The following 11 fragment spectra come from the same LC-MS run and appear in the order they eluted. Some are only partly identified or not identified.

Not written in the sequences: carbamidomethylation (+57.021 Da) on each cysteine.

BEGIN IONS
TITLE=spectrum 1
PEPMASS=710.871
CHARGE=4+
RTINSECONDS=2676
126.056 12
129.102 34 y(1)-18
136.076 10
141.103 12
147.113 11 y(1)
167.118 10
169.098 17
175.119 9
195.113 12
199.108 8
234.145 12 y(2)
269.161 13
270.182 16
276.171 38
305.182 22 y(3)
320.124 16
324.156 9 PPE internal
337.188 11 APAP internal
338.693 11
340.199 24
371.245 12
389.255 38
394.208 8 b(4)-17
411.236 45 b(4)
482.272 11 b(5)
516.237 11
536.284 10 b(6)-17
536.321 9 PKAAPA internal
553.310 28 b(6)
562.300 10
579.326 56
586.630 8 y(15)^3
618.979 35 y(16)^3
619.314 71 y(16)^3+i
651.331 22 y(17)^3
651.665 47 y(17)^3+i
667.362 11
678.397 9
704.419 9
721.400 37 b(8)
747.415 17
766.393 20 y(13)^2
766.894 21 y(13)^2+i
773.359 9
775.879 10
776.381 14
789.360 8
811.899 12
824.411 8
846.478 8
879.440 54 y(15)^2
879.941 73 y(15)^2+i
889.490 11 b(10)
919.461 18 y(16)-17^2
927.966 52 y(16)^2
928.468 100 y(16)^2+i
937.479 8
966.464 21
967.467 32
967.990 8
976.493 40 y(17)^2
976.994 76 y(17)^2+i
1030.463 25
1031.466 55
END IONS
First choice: [+43.0058]-AAPKAAPAPAPPPEPERPKEVEFDASK
Confidence in the match: 0.90
Modifications: carbamylation on the N-terminus; Monoisotopic mass: 2839.4505 Da

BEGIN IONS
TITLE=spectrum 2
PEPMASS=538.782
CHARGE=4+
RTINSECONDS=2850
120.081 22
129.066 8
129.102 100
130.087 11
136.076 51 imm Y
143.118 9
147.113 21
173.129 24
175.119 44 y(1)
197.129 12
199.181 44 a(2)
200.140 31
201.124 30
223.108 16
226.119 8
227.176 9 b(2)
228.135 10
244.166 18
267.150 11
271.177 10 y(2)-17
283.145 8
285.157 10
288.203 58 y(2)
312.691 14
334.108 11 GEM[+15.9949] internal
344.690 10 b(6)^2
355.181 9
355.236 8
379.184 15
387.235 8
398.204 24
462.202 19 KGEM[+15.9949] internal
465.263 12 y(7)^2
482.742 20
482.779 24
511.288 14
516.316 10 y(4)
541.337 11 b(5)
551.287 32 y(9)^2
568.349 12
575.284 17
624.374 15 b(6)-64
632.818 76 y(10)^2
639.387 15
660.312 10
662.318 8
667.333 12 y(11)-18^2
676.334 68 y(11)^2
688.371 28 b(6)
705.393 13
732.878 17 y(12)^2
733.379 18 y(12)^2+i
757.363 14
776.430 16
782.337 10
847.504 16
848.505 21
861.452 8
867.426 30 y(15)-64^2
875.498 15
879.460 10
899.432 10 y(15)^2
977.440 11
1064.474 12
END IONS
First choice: LLKGEM[+15.9949]LSYGDRQEVEIR
Confidence in the match: 0.99
Modifications: oxidation on M6; Monoisotopic mass: 2151.0994 Da

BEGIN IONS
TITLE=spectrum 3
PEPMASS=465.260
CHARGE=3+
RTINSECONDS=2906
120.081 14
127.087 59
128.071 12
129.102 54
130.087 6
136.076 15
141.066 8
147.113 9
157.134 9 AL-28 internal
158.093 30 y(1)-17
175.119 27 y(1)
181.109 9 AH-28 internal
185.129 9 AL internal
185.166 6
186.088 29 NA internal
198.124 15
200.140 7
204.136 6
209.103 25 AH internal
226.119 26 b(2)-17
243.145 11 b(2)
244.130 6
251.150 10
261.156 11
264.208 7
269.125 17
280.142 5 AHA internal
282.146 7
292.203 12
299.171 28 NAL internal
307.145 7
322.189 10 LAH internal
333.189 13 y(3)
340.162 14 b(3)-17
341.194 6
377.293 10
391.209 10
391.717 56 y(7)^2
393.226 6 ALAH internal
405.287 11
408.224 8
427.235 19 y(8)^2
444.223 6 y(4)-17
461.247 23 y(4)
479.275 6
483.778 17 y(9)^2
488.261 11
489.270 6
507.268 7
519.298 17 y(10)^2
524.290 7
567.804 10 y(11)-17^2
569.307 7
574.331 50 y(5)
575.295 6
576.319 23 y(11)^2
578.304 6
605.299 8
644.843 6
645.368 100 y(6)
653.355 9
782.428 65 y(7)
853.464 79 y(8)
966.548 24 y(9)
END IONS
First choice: [+43.0058]-AKNALAHALQSAR
Confidence in the match: 0.98
Modifications: carbamylation on the N-terminus; Monoisotopic mass: 1392.7586 Da

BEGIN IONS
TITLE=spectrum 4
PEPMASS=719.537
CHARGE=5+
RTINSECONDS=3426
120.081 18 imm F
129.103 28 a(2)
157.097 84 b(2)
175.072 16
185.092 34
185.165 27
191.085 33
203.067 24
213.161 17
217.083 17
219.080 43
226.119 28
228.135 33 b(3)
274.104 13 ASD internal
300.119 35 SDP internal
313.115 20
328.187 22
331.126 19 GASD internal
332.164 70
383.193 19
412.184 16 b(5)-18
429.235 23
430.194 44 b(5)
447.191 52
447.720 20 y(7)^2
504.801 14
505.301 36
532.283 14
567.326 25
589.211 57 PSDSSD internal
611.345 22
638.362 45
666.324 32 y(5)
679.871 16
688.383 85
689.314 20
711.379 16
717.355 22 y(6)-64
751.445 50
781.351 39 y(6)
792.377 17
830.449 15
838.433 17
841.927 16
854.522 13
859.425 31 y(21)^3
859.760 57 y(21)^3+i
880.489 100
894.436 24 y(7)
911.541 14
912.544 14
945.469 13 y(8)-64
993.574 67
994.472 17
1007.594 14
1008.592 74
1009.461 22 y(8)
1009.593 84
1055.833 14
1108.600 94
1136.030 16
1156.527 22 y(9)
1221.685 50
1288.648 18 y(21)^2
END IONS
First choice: VGASDPSDSSDPQIAKEREEEPLFDIDSEM[+15.9949]RK
Confidence in the match: 0.90
Modifications: oxidation on M30; Monoisotopic mass: 3592.6475 Da
Apparently also in the isolation window: M[+15.9949]ALDIEIATYRK, 2+, precursor 720.38. Ions: 219.080 (b(2)) | 332.164 (b(3)) | 447.191 (b(4)) | 567.326 (y(4)) | 638.362 (y(5)) | 689.314 (b(6)) | 751.445 (y(6)) | 880.489 (y(7)) | 993.574 (y(8)) | 1108.600 (y(9)) | 1221.685 (y(10))

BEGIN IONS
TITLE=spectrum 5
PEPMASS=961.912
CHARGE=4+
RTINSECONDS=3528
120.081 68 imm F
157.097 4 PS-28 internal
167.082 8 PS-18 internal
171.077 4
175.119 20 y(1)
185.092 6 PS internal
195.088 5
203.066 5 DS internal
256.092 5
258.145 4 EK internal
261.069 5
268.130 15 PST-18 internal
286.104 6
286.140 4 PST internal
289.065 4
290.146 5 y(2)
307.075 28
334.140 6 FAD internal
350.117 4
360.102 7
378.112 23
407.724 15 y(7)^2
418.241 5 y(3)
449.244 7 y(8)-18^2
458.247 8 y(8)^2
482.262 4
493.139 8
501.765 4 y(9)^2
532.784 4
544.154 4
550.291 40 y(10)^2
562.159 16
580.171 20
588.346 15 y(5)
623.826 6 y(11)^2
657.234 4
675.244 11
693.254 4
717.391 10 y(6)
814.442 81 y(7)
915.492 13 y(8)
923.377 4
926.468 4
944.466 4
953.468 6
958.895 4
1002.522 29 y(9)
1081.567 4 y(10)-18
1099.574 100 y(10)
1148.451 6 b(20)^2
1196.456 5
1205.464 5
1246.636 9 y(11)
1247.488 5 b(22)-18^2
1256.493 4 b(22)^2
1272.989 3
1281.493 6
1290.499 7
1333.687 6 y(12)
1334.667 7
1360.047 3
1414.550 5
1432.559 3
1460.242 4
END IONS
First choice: CFADSLEQTN[+0.9840]HEKDSESSNDDTSFPSTPEGIKDR
Confidence in the match: 0.35
Close rivals: CFADSLEQTNHEKDSESSN[+0.9840]DDTSFPSTPEGIKDR (0.30); CFADSLEQ[+0.9840]TNHEKDSESSNDDTSFPSTPEGIKDR (0.25)

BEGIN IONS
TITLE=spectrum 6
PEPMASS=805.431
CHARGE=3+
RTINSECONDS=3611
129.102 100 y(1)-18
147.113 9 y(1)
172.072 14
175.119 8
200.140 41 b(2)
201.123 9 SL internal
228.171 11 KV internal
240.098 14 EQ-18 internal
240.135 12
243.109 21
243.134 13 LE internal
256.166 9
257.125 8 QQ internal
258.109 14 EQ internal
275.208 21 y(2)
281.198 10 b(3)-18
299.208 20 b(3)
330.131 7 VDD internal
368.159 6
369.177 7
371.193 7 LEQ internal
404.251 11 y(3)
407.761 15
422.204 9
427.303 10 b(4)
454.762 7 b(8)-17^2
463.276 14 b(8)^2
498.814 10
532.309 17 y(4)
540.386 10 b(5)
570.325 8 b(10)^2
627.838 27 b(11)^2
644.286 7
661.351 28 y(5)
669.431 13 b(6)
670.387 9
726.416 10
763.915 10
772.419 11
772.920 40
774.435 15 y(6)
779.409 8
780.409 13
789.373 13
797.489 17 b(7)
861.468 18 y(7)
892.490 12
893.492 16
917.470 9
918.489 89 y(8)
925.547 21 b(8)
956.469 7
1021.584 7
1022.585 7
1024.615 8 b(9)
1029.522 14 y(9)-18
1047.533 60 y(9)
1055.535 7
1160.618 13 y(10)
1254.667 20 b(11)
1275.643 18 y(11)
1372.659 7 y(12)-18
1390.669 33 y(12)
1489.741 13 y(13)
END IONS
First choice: AKVKLEQQVDDLEGSLEQEKK
Confidence in the match: 0.99
Modifications: none; Monoisotopic mass: 2413.2700 Da

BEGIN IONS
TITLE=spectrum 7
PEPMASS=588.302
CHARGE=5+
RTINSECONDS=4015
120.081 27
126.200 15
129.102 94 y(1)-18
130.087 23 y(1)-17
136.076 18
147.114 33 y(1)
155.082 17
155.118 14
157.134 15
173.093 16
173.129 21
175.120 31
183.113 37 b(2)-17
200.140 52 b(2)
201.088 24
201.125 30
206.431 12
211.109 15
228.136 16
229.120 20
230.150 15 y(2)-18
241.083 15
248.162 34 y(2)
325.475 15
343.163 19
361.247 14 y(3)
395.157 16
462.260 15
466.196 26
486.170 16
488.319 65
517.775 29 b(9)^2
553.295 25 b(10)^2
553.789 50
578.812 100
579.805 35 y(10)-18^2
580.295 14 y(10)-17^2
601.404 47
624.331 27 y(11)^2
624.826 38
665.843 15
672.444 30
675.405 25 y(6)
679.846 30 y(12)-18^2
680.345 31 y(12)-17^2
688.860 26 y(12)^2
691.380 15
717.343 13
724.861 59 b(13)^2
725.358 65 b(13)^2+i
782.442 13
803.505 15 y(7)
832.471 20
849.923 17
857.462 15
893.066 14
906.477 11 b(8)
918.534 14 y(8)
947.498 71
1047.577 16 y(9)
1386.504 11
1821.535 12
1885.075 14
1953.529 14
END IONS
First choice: KALQEAHQQALDDLQ[+0.9840]AEEDKVNTLTK
Confidence in the match: 0.95
Modifications: deamidation on Q15; Monoisotopic mass: 2936.4727 Da

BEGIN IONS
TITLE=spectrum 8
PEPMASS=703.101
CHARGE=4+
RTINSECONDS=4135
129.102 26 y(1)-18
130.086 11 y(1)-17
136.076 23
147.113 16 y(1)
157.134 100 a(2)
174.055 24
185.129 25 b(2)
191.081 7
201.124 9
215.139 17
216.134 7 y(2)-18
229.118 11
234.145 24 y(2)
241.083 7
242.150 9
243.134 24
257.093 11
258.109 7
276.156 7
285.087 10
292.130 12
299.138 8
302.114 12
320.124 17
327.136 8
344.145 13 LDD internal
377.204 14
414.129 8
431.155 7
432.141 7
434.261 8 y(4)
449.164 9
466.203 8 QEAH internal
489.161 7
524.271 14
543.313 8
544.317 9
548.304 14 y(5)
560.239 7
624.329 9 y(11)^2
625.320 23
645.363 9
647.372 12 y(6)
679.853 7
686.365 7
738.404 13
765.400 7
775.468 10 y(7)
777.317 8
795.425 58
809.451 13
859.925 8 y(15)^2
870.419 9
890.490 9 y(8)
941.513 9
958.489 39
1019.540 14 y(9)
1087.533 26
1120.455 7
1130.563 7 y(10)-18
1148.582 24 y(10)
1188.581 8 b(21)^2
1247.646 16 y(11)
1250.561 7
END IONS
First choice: ALQEAHQQ[+0.9840]ALDDLQVEEDKVNSLSK
Confidence in the match: 0.40
Close rivals: ALQEAHQ[+0.9840]QALDDLQVEEDKVNSLSK (0.30); ALQ[+0.9840]EAHQQALDDLQVEEDKVNSLSK (0.25)

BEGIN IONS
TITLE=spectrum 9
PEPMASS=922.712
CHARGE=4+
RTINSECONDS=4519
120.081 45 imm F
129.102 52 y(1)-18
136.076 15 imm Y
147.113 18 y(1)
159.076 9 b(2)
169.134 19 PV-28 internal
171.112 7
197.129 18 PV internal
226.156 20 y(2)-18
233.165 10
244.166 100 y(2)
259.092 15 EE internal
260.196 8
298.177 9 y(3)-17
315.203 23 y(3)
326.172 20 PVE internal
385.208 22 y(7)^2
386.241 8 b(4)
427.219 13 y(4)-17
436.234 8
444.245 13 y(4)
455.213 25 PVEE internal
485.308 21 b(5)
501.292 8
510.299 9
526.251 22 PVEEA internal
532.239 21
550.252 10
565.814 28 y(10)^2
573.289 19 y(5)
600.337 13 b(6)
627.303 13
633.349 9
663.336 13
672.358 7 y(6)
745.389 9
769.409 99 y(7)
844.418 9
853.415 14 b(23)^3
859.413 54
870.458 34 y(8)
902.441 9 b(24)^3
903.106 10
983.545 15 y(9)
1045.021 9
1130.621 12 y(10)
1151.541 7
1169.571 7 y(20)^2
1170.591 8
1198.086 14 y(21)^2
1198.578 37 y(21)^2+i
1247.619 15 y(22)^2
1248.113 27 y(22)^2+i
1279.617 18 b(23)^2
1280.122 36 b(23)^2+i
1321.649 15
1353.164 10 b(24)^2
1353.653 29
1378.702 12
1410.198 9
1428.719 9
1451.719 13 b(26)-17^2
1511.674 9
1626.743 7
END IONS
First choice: TGVKVDKATFM[+15.9949]VGSYGPRPEEYEFLTPVEEAPK
Confidence in the match: 0.99
Modifications: oxidation on M11; Monoisotopic mass: 3686.8178 Da

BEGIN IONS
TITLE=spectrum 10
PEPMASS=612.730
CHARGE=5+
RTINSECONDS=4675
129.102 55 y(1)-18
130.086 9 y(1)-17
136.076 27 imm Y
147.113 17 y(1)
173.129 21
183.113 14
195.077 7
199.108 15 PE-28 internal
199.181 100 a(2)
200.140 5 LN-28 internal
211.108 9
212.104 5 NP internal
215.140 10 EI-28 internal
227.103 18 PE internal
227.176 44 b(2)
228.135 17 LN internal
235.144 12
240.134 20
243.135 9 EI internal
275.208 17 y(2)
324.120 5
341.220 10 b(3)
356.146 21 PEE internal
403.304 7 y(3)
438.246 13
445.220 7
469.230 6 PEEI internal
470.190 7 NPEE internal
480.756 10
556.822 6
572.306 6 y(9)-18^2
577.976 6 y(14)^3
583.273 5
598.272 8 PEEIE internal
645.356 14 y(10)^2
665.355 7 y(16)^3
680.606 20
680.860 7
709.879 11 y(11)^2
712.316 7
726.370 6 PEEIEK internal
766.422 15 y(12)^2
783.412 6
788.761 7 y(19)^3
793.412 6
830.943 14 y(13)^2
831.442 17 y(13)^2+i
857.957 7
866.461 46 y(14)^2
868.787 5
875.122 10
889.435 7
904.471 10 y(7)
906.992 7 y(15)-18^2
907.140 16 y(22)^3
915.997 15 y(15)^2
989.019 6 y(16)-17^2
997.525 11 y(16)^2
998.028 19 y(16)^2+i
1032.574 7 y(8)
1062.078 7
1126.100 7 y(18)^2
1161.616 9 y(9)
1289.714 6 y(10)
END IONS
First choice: ILNPEEIEKYVAEIEKEKEENEKKK
Confidence in the match: 0.99
Modifications: none; Monoisotopic mass: 3058.6074 Da

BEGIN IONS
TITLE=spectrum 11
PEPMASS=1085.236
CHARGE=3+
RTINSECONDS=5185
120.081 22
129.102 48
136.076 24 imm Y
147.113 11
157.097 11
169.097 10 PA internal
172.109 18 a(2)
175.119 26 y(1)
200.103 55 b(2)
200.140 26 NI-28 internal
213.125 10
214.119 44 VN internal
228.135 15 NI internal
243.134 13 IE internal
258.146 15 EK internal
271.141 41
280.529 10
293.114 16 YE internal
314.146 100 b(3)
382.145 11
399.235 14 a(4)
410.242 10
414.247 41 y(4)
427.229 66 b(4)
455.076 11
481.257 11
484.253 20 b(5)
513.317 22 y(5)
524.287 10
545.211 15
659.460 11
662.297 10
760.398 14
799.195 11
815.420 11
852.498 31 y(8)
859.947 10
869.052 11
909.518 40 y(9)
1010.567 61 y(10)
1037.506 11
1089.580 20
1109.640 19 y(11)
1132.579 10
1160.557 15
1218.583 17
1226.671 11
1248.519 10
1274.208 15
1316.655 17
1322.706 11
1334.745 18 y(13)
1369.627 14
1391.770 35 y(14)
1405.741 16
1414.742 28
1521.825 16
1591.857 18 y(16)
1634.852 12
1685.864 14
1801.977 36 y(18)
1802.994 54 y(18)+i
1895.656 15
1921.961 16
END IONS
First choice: [+43.0058]-GVNIGGAGSYIYEKPLAEGPQVTGPIEVPAAR
Confidence in the match: 0.90
Modifications: carbamylation on the N-terminus; Monoisotopic mass: 3252.6779 Da

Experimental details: Biological source: Homo sapiens. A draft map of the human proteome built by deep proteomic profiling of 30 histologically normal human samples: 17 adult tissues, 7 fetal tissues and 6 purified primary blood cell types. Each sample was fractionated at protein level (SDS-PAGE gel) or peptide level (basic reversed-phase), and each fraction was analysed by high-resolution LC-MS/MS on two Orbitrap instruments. The sample: clinical group: histologically normal; time: fetal; material: heart; extract: basic reversed-phase peptide fractionation; method: basic reversed-phase fractionation, LTQ Orbitrap Elite; fraction: 09. The sample was digested using trypsin. Method used for fragmentation: HCD.